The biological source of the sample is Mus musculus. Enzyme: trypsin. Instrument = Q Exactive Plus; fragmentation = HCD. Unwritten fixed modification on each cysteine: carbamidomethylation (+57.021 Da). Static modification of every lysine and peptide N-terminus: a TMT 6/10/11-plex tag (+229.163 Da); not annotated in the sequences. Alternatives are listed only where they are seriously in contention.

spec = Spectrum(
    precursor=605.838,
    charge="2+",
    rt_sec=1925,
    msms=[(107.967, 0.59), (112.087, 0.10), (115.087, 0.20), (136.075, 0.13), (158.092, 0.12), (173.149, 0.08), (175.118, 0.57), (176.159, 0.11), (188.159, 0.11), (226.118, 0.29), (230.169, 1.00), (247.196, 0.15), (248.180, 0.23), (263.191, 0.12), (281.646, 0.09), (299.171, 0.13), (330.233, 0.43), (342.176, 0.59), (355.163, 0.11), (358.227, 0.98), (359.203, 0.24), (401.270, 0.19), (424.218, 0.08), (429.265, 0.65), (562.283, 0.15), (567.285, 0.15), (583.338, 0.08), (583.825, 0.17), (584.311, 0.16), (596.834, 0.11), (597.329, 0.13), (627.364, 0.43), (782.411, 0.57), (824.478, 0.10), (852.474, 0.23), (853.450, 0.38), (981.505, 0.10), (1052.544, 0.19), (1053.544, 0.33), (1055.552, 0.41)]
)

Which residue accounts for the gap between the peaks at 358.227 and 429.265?
A difference of 71.038 is observed; it matches alanine (A), residue mass 71.037.

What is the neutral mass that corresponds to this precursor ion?
From (m/z − 1.00728) × 2 we get 1209.661 Da.

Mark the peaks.
112.087  immonium R-17
158.092  y1-17
175.118  y1
226.118  internal PQ
230.169  whole tag
330.233  a1
342.176  y3-17
358.227  b1
359.203  y3
401.270  a2
424.218  internal PTPQ
429.265  b2
567.285  y5-17
584.311  y5
596.834  prec-18^2+
597.329  prec-17^2+
627.364  b4
782.411  y7
824.478  a6
852.474  b6
853.450  y8

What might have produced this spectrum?
QAPTPQPSR
Confidence in the match: 99%
Lower-ranked matches: -

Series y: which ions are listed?
y1, y3, y5, y7 and y8.

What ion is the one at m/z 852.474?
The ion b6 gives the peak at m/z 852.474; it corresponds to the first 6 residues (QAPTPQ), charge 1+.

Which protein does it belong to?
Protein CUSTOS (Custos, Q3UY34), residues 55 to 63 (shared; other genes: 1).